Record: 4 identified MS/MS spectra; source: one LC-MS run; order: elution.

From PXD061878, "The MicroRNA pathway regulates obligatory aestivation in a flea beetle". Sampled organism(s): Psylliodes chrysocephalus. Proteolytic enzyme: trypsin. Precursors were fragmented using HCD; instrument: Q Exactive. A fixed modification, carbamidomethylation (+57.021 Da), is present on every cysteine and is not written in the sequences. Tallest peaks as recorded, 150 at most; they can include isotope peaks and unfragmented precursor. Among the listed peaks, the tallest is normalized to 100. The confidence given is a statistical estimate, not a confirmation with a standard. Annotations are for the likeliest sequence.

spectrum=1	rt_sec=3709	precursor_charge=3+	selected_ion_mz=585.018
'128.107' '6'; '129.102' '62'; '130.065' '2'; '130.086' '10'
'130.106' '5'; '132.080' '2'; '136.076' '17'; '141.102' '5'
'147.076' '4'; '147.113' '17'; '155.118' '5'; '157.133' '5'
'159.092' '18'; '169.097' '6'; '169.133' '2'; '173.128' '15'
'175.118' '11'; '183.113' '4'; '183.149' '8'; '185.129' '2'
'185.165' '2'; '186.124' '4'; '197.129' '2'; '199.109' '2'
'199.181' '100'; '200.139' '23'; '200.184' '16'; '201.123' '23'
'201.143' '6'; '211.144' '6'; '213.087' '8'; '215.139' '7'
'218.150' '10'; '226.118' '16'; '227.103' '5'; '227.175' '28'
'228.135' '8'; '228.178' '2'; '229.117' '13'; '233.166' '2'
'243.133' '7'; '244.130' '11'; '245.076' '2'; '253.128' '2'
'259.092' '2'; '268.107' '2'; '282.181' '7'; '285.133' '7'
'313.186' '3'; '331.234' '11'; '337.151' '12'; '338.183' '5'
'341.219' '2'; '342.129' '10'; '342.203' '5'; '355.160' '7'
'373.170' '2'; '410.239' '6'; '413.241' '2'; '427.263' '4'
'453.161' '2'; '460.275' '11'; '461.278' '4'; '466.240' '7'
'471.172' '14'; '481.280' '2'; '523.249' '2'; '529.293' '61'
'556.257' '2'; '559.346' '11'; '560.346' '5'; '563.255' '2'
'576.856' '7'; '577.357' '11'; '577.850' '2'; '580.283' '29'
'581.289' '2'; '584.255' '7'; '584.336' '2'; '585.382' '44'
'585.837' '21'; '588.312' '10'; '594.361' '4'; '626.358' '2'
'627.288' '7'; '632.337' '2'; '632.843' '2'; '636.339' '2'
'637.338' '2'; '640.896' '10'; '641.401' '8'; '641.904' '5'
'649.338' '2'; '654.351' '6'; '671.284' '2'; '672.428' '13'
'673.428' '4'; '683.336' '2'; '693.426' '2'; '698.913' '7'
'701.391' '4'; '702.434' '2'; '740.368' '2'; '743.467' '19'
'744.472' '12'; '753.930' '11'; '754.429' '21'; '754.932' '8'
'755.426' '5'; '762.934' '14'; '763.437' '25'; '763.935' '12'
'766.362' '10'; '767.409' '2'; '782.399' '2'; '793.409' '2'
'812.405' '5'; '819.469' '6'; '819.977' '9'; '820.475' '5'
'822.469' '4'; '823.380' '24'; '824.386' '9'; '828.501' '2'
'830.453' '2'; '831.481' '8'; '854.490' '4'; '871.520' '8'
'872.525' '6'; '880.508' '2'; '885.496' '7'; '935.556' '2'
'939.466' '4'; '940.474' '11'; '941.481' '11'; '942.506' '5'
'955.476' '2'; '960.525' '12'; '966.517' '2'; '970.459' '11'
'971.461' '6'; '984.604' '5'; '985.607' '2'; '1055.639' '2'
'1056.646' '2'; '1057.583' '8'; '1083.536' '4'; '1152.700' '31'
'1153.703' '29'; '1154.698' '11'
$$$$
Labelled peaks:
147.113 y1 +K
218.150 y2 +A
331.234 y3 +L
460.275 y4 +E
559.346 y5 +V
672.428 y6 +L
743.467 y7 +A
871.520 y8 +Q
984.604 y9 +L
1055.639 y10 +A
1152.700 y11 +P
576.856 y11++
640.896 y12++ +K
762.934 y14++ +ED
819.469 y15++ +I
227.175 b2 +LI
880.508 b8
129.102 y1-H2O
130.086 y1-NH3
200.139 y2-H2O
201.123 y2-NH3
854.490 y8-NH3
427.263 y8-H2O++
753.930 y14-H2O++
754.429 y14-NH3++
199.181 a2
282.181 internal PAL
313.186 internal ALQ
342.203 internal LVE
355.160 internal EDK-H2O
373.170 internal EDK
410.239 internal PALQ
413.241 internal ALVE
481.280 internal PALQA
594.361 internal PALQAL
130.106 y1-H2O M+1
200.184 a2 M+1
201.143 y2-H2O M+1
228.178 b2 M+1
461.278 y4 M+1
560.346 y5 M+1
577.357 y11++ M+1
641.401 y12++ M+1
641.904 y12++ M+2
673.428 y6 M+1
744.472 y7 M+1
754.932 y14-NH3++ M+1
763.437 y14++ M+1
763.935 y14++ M+2
819.977 y15++ M+1
820.475 y15++ M+2
872.525 y8 M+1
985.607 y9 M+1
1056.646 y10 M+1
1153.703 y11 M+1
1154.698 y11 M+2
Suggested sequence: LIEDKPALQALVELAK isolated at M+2 (99%)
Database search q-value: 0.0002; Source protein: Protein unc-45 homolog B (PSYICH_LOCUS8269, A0A9P0G9S0)

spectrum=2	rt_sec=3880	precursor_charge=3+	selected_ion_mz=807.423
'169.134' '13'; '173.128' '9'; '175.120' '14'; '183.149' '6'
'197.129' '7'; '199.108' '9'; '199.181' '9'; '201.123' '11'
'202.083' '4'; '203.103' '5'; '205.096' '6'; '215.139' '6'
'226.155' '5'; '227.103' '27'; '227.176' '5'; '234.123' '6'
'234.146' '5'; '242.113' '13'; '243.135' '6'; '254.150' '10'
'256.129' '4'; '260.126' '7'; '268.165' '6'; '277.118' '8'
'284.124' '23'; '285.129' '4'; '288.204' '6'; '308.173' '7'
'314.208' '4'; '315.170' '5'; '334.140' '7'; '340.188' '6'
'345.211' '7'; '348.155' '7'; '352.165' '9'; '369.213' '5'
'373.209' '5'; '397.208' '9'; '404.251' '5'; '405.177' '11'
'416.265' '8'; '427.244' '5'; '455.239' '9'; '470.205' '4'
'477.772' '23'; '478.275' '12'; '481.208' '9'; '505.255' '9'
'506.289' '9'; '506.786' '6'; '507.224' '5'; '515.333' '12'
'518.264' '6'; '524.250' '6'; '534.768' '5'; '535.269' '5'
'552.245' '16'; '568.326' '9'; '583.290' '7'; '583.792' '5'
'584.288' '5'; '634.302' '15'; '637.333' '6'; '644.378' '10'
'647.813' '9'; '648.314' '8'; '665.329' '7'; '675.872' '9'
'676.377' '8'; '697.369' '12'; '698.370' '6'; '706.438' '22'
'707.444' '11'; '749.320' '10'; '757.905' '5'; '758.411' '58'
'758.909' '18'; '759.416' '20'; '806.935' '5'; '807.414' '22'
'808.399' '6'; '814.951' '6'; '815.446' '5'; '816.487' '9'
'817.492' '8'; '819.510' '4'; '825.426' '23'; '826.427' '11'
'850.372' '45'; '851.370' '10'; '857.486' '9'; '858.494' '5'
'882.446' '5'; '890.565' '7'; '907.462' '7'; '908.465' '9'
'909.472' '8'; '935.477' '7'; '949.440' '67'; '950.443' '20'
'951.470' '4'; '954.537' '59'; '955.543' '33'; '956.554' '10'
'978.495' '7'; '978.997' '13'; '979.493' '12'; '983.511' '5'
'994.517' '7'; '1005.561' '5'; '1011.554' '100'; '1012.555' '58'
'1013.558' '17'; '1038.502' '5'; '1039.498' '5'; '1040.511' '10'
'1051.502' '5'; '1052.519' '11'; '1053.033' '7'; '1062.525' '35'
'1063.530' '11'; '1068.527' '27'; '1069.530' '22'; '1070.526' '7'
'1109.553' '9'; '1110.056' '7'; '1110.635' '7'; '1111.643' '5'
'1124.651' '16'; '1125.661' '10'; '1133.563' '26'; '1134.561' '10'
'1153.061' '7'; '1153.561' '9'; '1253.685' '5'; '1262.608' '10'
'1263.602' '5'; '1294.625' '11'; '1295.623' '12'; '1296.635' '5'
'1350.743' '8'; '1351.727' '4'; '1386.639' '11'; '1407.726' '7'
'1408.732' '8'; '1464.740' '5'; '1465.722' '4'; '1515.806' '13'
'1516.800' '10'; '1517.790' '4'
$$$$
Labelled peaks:
175.120 y1 +R
288.204 y2 +I
416.265 y3 +Q
515.333 y4 +V
644.378 y5 +E
758.411 y6 +N
857.486 y7 +V
954.537 y8 +P
477.772 y8++
1011.554 y9 +G
506.289 y9++
1124.651 y10 +I
1253.685 y11 +E
1350.743 y12 +P
675.872 y12++
308.173 b3 +LGH
455.239 b4 +F
568.326 b5 +L
697.369 b6 +E
825.426 b7 +Q
1068.527 b9 +WG
534.768 b9++
583.290 b10++ +P
1294.625 b11 +E
647.813 b11++
1407.726 b12 +I
1464.740 b13 +G
340.188 b6-H2O++
1051.502 b9-NH3
427.244 a4
254.150 internal GPV
268.165 internal IGP
284.124 internal GPE
397.208 internal GPEI
470.205 internal WGPE
518.264 internal FLEQ
285.129 internal GPE M+1
478.275 y8++ M+1
506.786 y9++ M+1
535.269 b9++ M+1
583.792 b10++ M+1
648.314 b11++ M+1
676.377 y12++ M+1
698.370 b6 M+1
759.416 y6 M+1
826.427 b7 M+1
858.494 y7 M+1
955.543 y8 M+1
956.554 y8 M+2
1012.555 y9 M+1
1013.558 y9 M+2
1069.530 b9 M+1
1070.526 b9 M+2
1125.661 y10 M+1
1295.623 b11 M+1
1296.635 b11 M+2
1408.732 b12 M+1
Suggested sequence: LGHFLEQWGPEIGPVNEVQIR isolated at M+2 (99%)
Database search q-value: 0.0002; Source protein: DUF4795 domain-containing protein (PSYICH_LOCUS5721, A0A9P0CRY5)

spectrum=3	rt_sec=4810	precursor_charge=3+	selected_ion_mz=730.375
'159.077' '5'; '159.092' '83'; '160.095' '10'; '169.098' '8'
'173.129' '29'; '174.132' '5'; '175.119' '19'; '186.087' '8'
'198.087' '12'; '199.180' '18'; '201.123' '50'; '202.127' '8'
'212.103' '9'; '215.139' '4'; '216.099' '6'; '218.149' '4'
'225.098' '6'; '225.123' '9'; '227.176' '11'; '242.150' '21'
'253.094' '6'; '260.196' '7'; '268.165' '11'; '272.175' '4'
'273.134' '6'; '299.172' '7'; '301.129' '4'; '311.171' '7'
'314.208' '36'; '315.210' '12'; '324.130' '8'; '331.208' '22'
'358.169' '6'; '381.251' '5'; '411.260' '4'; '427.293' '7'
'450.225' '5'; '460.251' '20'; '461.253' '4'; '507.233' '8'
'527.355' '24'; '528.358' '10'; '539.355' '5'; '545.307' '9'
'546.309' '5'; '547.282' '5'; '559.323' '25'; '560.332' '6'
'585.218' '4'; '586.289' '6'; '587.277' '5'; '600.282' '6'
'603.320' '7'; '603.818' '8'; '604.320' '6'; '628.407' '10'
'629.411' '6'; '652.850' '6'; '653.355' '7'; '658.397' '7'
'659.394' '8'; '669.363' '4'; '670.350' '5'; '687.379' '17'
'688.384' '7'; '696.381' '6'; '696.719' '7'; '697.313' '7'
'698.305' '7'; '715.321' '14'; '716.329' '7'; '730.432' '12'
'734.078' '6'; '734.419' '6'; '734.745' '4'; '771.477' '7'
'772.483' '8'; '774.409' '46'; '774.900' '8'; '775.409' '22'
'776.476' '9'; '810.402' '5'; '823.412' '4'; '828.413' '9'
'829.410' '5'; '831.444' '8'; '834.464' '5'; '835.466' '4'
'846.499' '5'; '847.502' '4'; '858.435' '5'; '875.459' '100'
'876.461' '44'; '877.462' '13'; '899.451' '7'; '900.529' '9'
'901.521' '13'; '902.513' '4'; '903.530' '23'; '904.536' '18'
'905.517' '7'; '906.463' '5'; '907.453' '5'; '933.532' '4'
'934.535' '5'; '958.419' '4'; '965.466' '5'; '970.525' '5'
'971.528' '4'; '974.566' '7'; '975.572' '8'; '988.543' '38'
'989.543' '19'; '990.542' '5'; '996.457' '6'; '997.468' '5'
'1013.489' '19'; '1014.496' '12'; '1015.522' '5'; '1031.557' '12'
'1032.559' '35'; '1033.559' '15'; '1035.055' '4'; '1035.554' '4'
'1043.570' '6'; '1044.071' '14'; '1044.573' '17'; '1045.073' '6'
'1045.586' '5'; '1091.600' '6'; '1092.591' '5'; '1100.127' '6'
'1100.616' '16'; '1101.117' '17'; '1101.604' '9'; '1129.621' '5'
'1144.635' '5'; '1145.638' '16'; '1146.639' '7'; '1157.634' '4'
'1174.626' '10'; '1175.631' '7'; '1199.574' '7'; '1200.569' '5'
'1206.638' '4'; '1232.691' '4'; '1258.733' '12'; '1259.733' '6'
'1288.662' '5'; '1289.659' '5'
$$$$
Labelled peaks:
175.119 y1 +R
331.208 y3 +GV
460.251 y4 +E
559.323 y5 +V
687.379 y6 +Q
774.409 y7 +S
875.459 y8 +T
988.543 y9 +L
1174.626 y10 +W
1288.662 y11 +N
242.150 b2 +IQ
299.172 b3 +G
586.289 b6 +TAD
715.321 b7 +E
828.413 b8 +I
899.451 b9 +A
1013.489 b10 +N
1199.574 b11 +W
669.363 y6-H2O
670.350 y6-NH3
858.435 y8-NH3
970.525 y9-H2O
225.123 b2-NH3
697.313 b7-H2O
698.305 b7-NH3
810.402 b8-H2O
996.457 b10-NH3
159.077 internal GT
186.087 internal QG
198.087 internal SQ-H2O
215.139 internal LT
216.099 internal SQ
273.134 internal NW-CO
301.129 internal NW
358.169 internal QGTA
159.092 imm(W)
160.095 imm(W) M+1
461.253 y4 M+1
688.384 y6 M+1
716.329 b7 M+1
775.409 y7 M+1
829.410 b8 M+1
876.461 y8 M+1
877.462 y8 M+2
971.528 y9-H2O M+1
989.543 y9 M+1
990.542 y9 M+2
997.468 b10-NH3 M+1
1014.496 b10 M+1
1175.631 y10 M+1
1200.569 b11 M+1
1289.659 y11 M+1
Suggested sequence: IQGTADEIANWLTSQVEGVR isolated at M+2 (99%)
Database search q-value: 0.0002; Source protein: NodB homology domain-containing protein (PSYICH_LOCUS761, A0A9P0G6C4)

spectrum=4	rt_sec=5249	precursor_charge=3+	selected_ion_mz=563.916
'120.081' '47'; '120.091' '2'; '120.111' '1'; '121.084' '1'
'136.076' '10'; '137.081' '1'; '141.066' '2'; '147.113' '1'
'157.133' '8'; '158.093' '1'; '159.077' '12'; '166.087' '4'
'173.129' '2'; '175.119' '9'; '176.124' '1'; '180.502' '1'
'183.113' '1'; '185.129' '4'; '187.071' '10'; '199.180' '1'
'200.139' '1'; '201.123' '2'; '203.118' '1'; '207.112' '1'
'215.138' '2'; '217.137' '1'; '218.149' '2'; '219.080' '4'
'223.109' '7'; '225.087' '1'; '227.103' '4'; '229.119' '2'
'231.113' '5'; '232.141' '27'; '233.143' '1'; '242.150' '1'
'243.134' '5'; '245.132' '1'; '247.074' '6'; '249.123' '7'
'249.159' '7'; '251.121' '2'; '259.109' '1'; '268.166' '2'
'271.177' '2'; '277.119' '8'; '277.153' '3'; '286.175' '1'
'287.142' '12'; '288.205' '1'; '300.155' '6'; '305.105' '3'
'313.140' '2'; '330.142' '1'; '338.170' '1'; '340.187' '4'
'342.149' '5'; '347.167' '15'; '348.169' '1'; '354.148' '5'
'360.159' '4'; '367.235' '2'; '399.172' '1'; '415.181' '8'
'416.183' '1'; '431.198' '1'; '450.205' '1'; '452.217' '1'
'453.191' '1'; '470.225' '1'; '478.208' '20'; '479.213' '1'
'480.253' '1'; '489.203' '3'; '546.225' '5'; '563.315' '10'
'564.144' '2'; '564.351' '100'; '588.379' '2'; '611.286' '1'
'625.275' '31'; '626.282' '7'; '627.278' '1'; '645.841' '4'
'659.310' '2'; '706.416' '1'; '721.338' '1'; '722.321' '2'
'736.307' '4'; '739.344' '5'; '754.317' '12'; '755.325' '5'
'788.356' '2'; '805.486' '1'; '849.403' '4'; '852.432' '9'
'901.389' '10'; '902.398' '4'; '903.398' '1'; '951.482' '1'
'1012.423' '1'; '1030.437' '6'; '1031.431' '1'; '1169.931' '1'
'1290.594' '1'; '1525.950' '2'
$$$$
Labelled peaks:
175.119 y1 +R
232.141 y2 +G
347.167 y3 +D
478.208 y4 +M
625.275 y5 +F
313.140 y5++
754.317 y6 +E
901.389 y7 +F
1030.437 y8 +E
187.071 b2 +DA
300.155 b3 +L
415.181 b4 +D
546.225 b5 +M
659.310 b6 +L
788.356 b7 +E
158.093 y1-NH3
330.142 y3-NH3
736.307 y6-H2O
1012.423 y8-H2O
159.077 a2
157.133 internal AL-CO
185.129 internal AL
201.123 internal LD-CO
215.138 internal LE-CO
217.137 internal ML-CO
219.080 internal DM-CO
229.119 internal LD
243.134 internal LE
245.132 internal ML
247.074 internal DM
249.123 internal EF-CO
259.109 internal EF-H2O
277.119 internal EF
360.159 internal LDM
431.198 internal ALDM
489.203 internal DMLE
120.081 imm(F)
121.084 imm(F) M+1
176.124 y1 M+1
233.143 y2 M+1
348.169 y3 M+1
416.183 b4 M+1
479.213 y4 M+1
626.282 y5 M+1
755.325 y6 M+1
902.398 y7 M+1
903.398 y7 M+2
Suggested sequence: DALDMLEFEFMDGR isolated at M+1 (99%)
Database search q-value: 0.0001; Source protein: Pesticidal crystal protein domain-containing protein (PSYICH_LOCUS13153, A0A9P0D2R2)